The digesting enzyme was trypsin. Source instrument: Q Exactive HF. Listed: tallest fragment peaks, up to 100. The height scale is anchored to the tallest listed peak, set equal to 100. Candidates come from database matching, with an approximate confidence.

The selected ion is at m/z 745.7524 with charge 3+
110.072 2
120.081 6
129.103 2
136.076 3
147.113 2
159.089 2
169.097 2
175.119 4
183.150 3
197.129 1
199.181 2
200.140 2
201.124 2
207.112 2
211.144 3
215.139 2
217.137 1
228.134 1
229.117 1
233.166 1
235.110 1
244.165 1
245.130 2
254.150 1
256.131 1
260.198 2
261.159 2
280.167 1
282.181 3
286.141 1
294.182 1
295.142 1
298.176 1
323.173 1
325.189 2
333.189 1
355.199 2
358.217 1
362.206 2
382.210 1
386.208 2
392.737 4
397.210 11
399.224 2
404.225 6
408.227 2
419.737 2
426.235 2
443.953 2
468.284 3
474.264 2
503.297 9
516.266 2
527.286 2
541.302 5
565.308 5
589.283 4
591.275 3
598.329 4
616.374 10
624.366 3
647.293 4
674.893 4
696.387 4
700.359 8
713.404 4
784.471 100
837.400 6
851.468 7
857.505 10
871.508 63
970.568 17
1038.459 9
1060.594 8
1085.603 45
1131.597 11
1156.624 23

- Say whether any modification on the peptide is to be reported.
  No, none.

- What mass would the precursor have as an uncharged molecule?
  Computed: 2234.235 Da. Method: (m/z − 1.00728) × 3.

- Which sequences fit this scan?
  GAPSLTAASLPLADVSPALVAASR
Match probability: 99%

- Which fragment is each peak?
  y8 at 784.47, y9 at 871.51, y11 at 1085.60, y12 at 1156.62, y10 at 970.57, int PLAD at 397.21, y6 at 616.37, y5 at 503.30, b10-H2O at 851.47, y4 at 404.23, int PSLTAA at 541.30, b7 at 598.33, y14-H2O²⁺ at 674.89, y8²⁺ at 392.74, y1 at 175.12, int PLA at 282.18, int LP-CO at 183.15, int LP at 211.14, int VSPA at 355.20, y4-H2O at 386.21, b6 at 527.29, int AP at 169.10, b5-H2O at 408.23, int SL at 201.12, b5 at 426.24, int LT at 215.14, int PSLT at 399.22, int PSL-H2O at 280.17, int ADV at 286.14, int PSL at 298.18, y3 at 333.19, int LT-H2O at 197.13, b4-H2O at 295.14, int APS at 256.13

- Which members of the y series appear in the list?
  y1, y3, y4, y5, y6, y8, y9, y10, y11 and y12.